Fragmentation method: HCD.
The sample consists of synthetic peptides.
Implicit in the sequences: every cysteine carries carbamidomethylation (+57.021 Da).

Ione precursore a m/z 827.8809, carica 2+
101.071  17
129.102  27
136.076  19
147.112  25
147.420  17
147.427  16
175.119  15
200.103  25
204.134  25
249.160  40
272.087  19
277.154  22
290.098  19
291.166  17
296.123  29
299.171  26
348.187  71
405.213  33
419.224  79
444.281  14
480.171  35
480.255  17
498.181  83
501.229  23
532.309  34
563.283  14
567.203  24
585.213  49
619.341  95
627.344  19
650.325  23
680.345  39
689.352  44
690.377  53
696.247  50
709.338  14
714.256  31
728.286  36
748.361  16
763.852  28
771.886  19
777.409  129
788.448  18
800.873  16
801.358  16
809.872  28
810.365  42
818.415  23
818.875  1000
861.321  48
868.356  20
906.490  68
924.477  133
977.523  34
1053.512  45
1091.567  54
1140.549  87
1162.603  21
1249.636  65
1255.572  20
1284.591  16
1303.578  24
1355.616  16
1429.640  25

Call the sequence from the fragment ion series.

The 2+ precursor ion, m/z 827.8809, has neutral mass 1653.747 Da.

Reading the y ions from the C-terminus, with water plus a proton (19.018) as the start:
y1 147.112: +128.094 = K
y2 204.134: +57.022 = G
y3 291.166: +87.032 = S
y4 348.187: +57.021 = G
y5 419.224: +71.037 = A
y6 532.309: +113.085 = L/I
y7 619.341: +87.032 = S
y8 690.377: +71.036 = A
y9 777.409: +87.032 = S
y10 924.477: +147.068 = F
y11 1053.512: +129.035 = E
y12 1140.549: +87.037 = S
y13 1255.572: +115.023 = D
y15 1429.640: +174.068 = possibly S + S
From the last y ion to the whole peptide (MH+): 225.11 = a gap that may be P + Q (this step gives no order)

Result: [225.11][174.068]DSEFSASLAGSGK, incomplete where a mass is shown. L is written for L/I.

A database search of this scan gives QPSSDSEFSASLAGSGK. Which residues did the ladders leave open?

- QP: calculated 225.111, observed 225.11
- SS: calculated 174.064, observed 174.068
Calculated mass 1653.748 Da; observed 1653.747 Da.

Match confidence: very strong, 99%
Matched peaks: {"101.071": "a1", "129.102": "y1-H2O", "147.112": "y1", "204.134": "y2", "272.087": "internal SSD-H2O", "290.098": "internal SSD", "291.166": "y3", "296.123": "b3-NH3", "348.187": "y4", "419.224": "y5", "498.181": "b5-NH3", "532.309": "y6", "585.213": "b6-NH3", "619.341": "y7", "690.377": "y8", "714.256": "b7-NH3", "763.852": "y16(2+)", "777.409": "y9", "818.875": "precursor-H2O(2+)", "861.321": "b8-NH3", "924.477": "y10", "1053.512": "y11", "1140.549": "y12", "1255.572": "y13", "1429.640": "y15"}